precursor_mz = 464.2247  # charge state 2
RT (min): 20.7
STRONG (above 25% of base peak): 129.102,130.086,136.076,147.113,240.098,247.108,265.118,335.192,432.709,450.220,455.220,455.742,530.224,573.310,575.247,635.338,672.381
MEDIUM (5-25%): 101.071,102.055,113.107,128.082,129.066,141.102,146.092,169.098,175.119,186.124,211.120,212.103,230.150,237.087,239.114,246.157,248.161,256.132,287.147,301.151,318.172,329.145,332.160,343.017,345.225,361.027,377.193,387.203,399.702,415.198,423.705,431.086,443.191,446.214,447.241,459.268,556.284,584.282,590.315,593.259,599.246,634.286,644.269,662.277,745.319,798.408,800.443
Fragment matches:
* 102.055 = imm(E)
* 129.102 = y1-H2O
* 130.086 = y1-NH3
* 136.076 = imm(Y)
* 147.113 = y1
* 230.150 = y2-H2O
* 248.161 = y2
* 332.160 = b2-NH3
* 335.192 = y3
* 450.220 = y4
* 455.220 = precursor-H2O(2+)
* 575.247 = b4-H2O
* 593.259 = b4
* 662.277 = b5-H2O
Peptide: K(+57.02)YEDSTK
Probability: 50%
Lower-ranked matches: (+57.02)-KYEDSTK (35%)
The doubt is over which residue is modified.
Protein match: Hsp90 co-chaperone Cdc37 (CDC37, Q5CCL4); Position in protein: 166-172

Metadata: Sample origin: Bombyx mori. Sample details: material: whole animal; time: egg, freshly laid (white); stage: egg. Digestion of the proteins employed trypsin. Tandem mass spectra were obtained on Orbitrap Exploris 480 by means of HCD fragmentation.